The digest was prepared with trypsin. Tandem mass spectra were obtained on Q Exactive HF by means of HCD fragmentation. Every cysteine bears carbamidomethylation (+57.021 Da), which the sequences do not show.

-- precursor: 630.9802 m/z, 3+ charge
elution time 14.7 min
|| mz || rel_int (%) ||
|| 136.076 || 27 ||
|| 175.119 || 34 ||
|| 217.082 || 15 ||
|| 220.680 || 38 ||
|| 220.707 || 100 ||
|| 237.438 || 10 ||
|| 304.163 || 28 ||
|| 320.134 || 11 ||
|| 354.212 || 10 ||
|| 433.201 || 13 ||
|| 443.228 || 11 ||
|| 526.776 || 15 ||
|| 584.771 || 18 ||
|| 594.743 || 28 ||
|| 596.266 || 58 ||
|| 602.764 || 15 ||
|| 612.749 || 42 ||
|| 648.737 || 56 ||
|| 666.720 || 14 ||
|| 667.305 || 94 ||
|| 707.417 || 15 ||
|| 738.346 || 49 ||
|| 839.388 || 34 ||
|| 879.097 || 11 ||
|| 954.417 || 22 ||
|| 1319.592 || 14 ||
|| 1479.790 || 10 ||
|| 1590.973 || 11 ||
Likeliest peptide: KKHEAIETDTAAYEER
Match confidence: 99%
Other candidates: -
Mods: none; Elemental formula: C80H127N23O30; Backbone bonds with an ion: 9 of 15; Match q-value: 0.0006; Precursor neutral mass: 1889.919 Da
Marked peaks:
136.08 immonium Y
175.12 y1
217.08 internal TD
304.16 y2
354.21 b6^2
433.20 y3
526.78 b9^2
596.27 y4
667.31 y5
707.42 b6
738.35 y6
839.39 y7
954.42 y8